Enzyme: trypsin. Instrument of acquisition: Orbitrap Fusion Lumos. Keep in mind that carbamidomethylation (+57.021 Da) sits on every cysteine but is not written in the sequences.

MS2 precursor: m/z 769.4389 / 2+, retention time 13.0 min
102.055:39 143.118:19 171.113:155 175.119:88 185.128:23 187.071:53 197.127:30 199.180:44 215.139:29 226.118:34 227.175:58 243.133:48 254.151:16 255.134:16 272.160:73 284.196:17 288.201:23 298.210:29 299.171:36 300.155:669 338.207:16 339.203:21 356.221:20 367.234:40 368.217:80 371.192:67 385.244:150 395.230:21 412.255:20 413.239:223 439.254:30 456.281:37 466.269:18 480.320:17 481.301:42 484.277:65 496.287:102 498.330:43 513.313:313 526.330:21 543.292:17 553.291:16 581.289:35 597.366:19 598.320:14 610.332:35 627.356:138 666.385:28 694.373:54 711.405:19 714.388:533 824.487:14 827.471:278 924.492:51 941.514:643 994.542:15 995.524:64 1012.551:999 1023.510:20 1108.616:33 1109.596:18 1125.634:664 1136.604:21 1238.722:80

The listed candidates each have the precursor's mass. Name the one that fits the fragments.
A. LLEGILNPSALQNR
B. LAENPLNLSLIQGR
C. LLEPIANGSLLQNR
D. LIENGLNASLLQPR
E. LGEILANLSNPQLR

E = LGEILANLSNPQLR.

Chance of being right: 0.99
Ion assignments: 175.119 y1 +R; 288.201 y2 +L; 513.313 y4 +PQ; 627.356 y5 +N; 714.388 y6 +S; 827.471 y7 +L; 941.514 y8 +N; 1012.551 y9 +A; 1125.634 y10 +L; 1238.722 y11 +I; 171.113 b2 +LG; 300.155 b3 +E; 413.239 b4 +I; 597.366 b6 +LA; 711.405 b7 +N; 824.487 b8 +L; 496.287 y4-NH3; 610.332 y5-NH3; 924.492 y8-NH3; 994.542 y9-H2O; 995.524 y9-NH3; 1108.616 y10-NH3; 395.230 b4-H2O; 694.373 b7-NH3; 143.118 a2; 272.160 a3; 385.244 a4; 185.128 int LA; 187.071 int GE; 199.180 int IL-CO; 215.139 int EI-CO; 226.118 int PQ; 227.175 int IL; 243.133 int EI; 298.210 int ILA; 299.171 int LAN; 339.203 int PQL; 412.255 int ILAN; 102.055 imm(E)